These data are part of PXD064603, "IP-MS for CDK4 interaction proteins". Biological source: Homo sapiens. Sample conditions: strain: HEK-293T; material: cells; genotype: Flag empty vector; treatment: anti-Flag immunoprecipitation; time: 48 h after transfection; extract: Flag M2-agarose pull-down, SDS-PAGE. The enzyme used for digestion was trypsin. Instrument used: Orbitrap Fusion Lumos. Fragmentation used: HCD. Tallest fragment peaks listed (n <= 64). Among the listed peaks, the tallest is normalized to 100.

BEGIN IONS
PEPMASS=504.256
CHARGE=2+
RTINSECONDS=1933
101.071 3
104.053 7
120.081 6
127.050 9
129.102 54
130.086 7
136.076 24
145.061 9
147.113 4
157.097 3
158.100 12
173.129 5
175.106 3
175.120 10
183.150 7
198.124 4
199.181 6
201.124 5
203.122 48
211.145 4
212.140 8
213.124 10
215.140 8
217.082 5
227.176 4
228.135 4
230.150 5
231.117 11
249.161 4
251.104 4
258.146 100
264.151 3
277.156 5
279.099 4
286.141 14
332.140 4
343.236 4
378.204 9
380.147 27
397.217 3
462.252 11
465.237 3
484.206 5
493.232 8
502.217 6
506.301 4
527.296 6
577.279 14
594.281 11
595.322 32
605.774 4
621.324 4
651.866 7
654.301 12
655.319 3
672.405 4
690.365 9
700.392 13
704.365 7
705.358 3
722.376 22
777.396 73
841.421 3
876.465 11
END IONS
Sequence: MVSLDIC[Propionamide]R
Chance of being right: 0.75
Also possible: n/a
Measured neutral mass: 1006.497 Da
Matched peaks:
  777.396 y6
  203.122 a2
  577.279 y4
  462.252 y3
  876.465 y7
  231.117 b2
  175.120 y1
  690.365 y5
  104.053 imm M
  332.140 y2-NH3